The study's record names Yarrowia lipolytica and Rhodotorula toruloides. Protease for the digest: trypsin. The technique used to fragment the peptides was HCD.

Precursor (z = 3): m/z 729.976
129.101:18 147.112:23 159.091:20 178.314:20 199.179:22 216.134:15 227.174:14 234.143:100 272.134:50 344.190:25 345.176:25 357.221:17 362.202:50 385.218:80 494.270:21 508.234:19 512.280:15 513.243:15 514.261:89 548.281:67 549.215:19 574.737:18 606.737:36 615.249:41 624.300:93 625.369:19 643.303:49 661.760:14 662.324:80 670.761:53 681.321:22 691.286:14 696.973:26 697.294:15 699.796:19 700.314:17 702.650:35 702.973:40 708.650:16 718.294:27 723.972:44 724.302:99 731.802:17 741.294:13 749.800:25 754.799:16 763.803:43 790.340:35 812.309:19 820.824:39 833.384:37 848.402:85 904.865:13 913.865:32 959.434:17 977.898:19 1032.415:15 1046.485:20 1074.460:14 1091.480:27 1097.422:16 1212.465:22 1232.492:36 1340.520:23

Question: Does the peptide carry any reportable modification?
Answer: Yes. Mods: oxidation on M6 and trioxidation on C7.

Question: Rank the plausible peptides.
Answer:
* RDLEEM[Oxidation]C[Trioxidation]RDQWNWQSK: highly likely

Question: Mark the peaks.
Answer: 234.143 [y2] | 724.302 [precursor-NH3 3+] | 624.300 [y9 2+] | 514.261 [b4] | 848.402 [y6] | 662.324 [y5] | 385.218 [b3] | 548.281 [y4] | 670.761 [b10 2+] | 362.202 [y3] | 272.134 [b2] | 643.303 [b5] | 723.972 [precursor-H2O 3+] | 763.803 [b11 2+] | 820.824 [b12 2+] | 606.737 [b9 2+] | 790.340 [b6] | 913.865 [b13 2+] | 1091.480 [y8] | 344.190 [y3-H2O] | 345.176 [y3-NH3] | 147.112 [y1] | 1340.520 [b10] | 1212.465 [b9] | 159.091 [W immonium] | 699.796 [y10 2+] | 977.898 [b14 2+] | 549.215 [b8 2+] | 812.309 [b12-NH3 2+] | 129.101 [y1-H2O] | 357.221 [a3] | 959.434 [y7-NH3] | 1097.422 [b8] | 754.799 [b11-H2O 2+] | 216.134 [y2-H2O] | 661.760 [b10-H2O 2+] | 1074.460 [y8-NH3] | 691.286 [y10-NH3 2+] | 904.865 [b13-H2O 2+]

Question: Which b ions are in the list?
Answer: b2, b3, b4, b5, b6, b8, b9, b10, b11, b12, b13 and b14.

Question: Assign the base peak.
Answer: m/z 234.143 is assigned as y2, that is, the last 2 residues (SK), charge 1+.